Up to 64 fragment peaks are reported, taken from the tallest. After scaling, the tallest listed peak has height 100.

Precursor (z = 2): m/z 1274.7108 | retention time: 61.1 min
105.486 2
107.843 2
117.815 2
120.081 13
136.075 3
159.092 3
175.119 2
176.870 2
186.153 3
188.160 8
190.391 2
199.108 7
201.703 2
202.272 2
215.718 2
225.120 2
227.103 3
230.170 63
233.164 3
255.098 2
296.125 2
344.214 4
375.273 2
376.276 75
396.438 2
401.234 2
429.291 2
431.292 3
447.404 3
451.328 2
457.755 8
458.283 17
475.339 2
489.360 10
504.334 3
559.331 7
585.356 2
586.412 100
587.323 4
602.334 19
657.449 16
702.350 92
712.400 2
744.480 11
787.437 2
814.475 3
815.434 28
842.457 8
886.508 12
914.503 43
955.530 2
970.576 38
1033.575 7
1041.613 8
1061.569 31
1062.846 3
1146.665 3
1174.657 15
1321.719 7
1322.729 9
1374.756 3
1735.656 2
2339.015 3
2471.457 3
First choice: [TMT6plex]-K[Succinyl]EDLVFIFWAPESAPLK[TMT6plex]
Estimated probability: 90%
Other possibilities: none
Chemical formula: C117[13C]8H188N22[15N]2O32 | Precursor error: +1.6 ppm | Share of listed intensity explained: 84% | Bonds covered: 15 of 16 | Protein match: Cofilin-2 (Cfl2, P45591) | Residues: 96-112 | Organism: Mus musculus | Measured neutral mass: 2547.407 Da
Peak labels:
105.486 2 none
107.843 2 none
117.815 2 none
120.081 13 immonium F
136.075 3 none
159.092 3 immonium W
175.119 2 none
176.870 2 none
186.153 3 none
188.160 8 none
190.391 2 none
199.108 7 int. PE-CO
201.703 2 none
202.272 2 none
215.718 2 none
225.120 2 none
227.103 3 int. PE
230.170 63 whole tag
233.164 3 none
255.098 2 none
296.125 2 none
344.214 4 none
375.273 2 none
376.276 75 y1
396.438 2 none
401.234 2 none
429.291 2 none
431.292 3 none
447.404 3 none
451.328 2 none
457.755 8 none
458.283 17 b1
475.339 2 none
489.360 10 y2
504.334 3 none
559.331 7 a2
585.356 2 none
586.412 100 y3
587.323 4 b2
602.334 19 none
657.449 16 y4
702.350 92 b3
712.400 2 none
744.480 11 y5
787.437 2 a4
814.475 3 none
815.434 28 b4
842.457 8 none
886.508 12 a5
914.503 43 b5
955.530 2 none
970.576 38 y7
1033.575 7 a6
1041.613 8 y8
1061.569 31 b6
1062.846 3 none
1146.665 3 a7
1174.657 15 b7
1321.719 7 b8
1322.729 9 b8 13C
1374.756 3 y10
1735.656 2 none
2339.015 3 none
2471.457 3 none

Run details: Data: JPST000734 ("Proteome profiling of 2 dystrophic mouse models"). The analysed material came from Mus musculus. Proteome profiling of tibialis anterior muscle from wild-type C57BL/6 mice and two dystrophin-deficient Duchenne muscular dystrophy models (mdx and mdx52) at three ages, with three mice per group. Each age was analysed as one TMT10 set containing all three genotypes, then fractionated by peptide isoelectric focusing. The sample: strain: C57BL/6 background; material: tibialis anterior muscle; health: mixed: healthy and Duchenne muscular dystrophy models; time: 80 weeks of age; multiplexed genotypes: wild type, mdx, mdx52 (3 mice each); fraction: IEF fraction 19. Cleavage enzyme: trypsin. The peptide ions were fragmented by HCD; the mass spectrometer was Q Exactive.